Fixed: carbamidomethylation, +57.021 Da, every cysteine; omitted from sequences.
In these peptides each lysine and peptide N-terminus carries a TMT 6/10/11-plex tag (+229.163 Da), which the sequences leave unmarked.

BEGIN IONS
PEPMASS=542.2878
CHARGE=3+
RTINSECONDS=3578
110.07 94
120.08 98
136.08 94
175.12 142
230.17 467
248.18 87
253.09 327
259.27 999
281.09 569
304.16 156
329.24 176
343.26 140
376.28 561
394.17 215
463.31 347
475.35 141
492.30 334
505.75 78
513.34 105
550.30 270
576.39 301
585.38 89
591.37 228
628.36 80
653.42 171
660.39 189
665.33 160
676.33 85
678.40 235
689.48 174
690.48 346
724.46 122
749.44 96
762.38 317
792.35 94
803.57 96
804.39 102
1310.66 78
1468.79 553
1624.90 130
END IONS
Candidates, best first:
* VYVSANPDFVER | 0.99
Elemental formula: C71[13C]4H114N17[15N]O22
Theoretical neutral mass: 1623.8460 Da
Precursor error: -2.7 ppm
Intensity explained: 33%
Bond coverage: 10 of 11
Measured neutral mass: 1623.842 Da
Peptide ends: one end was not made by the enzyme
What each peak is: [(120.08, "F immonium"), (136.08, "Y immonium"), (175.12, "y1"), (230.17, "intact tag"), (304.16, "y2"), (329.24, "b1"), (492.30, "b2"), (550.30, "y4"), (591.37, "b3"), (660.39, "b4-H2O"), (665.33, "y5"), (678.40, "b4"), (749.44, "b5"), (762.38, "y6")]

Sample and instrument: The sample originates from Bacillus subtilis PY79. Recorded for this sample: strain: PY79; material: mature spores; extract: high pH reversed-phase peptide fraction; fraction: 3. Peptides were produced with trypsin as the protease. Acquired on Orbitrap Fusion.